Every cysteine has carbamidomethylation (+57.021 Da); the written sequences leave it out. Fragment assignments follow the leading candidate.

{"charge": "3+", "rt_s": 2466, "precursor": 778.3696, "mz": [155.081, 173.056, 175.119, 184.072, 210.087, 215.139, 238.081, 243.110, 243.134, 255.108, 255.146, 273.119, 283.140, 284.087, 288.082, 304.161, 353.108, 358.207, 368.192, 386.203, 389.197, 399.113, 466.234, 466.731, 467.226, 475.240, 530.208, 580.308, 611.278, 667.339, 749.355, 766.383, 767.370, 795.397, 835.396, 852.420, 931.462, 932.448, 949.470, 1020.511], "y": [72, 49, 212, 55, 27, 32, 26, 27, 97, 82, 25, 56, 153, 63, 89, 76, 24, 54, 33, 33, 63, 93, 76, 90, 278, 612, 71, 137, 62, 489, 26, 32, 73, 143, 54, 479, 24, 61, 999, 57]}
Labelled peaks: internal PG = 155.081; internal GD = 173.056; y1 = 175.119; b3-H2O = 184.072; internal LE-CO = 215.139; internal NQ = 243.110; internal LE = 243.134; b4-H2O = 255.108; b4 = 273.119; internal PGQ = 283.140; internal GDD = 288.082; y2 = 304.161; a5 = 358.207; b5-H2O = 368.192; b5 = 386.203; y6-H2O 2+ = 389.197; y8-H2O 2+ = 466.234; y8-NH3 2+ = 466.731; y3 = 467.226; y8 2+ = 475.240; y4 = 580.308; b7-NH3 = 611.278; y5 = 667.339; b9-H2O = 766.383; b9-NH3 = 767.370; y6 = 795.397; y7-NH3 = 835.396; y7 = 852.420; y8-H2O = 931.462; y8-NH3 = 932.448; y8 = 949.470; y9 = 1020.511
Best match: GGSALNQGVLEGDDAPGQSLYER (confidence 99%)
Elemental formula: C97H153N29O38
Monoisotopic mass: 2332.0931 Da
Explained intensity: 93%
Bond coverage: 11 of 22
Protein match: Inactive peptidyl-prolyl cis-trans isomerase FKBP6 (FKBP6, O75344)
Position in protein: 2-24
Order not fixed by the main ion series: G1-A4, N6-D14

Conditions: The sample was prepared from Homo sapiens. Digestion was done with trypsin. Fragmentation method: HCD.